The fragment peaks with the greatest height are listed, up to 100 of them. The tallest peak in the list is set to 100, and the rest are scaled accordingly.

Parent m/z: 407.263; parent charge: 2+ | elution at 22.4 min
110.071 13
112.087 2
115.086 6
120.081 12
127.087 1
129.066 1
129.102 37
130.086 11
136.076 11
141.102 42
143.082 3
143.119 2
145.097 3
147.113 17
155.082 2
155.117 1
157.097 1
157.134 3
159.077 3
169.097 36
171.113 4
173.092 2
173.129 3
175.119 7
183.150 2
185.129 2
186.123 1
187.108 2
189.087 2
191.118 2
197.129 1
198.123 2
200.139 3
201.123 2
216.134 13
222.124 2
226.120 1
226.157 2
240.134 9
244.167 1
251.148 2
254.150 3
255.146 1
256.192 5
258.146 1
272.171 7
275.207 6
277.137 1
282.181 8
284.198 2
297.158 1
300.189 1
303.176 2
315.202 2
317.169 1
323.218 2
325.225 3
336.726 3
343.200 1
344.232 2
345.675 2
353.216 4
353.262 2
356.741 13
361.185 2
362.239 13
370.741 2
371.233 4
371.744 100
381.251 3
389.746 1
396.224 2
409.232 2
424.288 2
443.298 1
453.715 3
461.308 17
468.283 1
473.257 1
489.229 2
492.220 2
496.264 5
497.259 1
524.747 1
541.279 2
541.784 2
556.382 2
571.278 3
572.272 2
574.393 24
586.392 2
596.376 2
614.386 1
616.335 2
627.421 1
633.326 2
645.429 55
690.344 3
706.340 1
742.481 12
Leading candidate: APALVSKK
Confidence: very high
Close rivals: n/a
Mods: none
Chemical formula: C37H68N10O10
Intensity explained: 70%
Backbone bonds with an ion: 7 of 7
Measured neutral mass: 812.511 Da
Termini: one end was not made by the enzyme
Labelled peaks: 129.10 -> y1-H2O, 130.09 -> y1-NH3, 141.10 -> a2, 147.11 -> y1, 157.13 -> int(AL-CO), 169.10 -> b2, 185.13 -> int(AL), 187.11 -> int(VS), 198.12 -> int(SK-H2O), 216.13 -> int(SK), 222.12 -> b3-H2O, 240.13 -> b3, 275.21 -> y2, 282.18 -> int(PAL), 284.20 -> int(ALV), 300.19 -> int(LVS), 315.20 -> int(VSK), 323.22 -> y6++, 325.23 -> a4, 344.23 -> y3-H2O, 353.22 -> b4, 362.24 -> y3, 371.74 -> y7++, 381.25 -> int(PALV), 443.30 -> y4-H2O, 461.31 -> y4, 468.28 -> int(PALVS), 556.38 -> y5-H2O, 574.39 -> y5, 596.38 -> int(PALVSK), 627.42 -> y6-H2O, 645.43 -> y6, 742.48 -> y7

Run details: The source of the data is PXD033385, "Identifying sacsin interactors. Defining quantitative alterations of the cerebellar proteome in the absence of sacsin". The study covers Homo sapiens and Mus musculus. For digestion, trypsin was used. Fragmentation | HCD.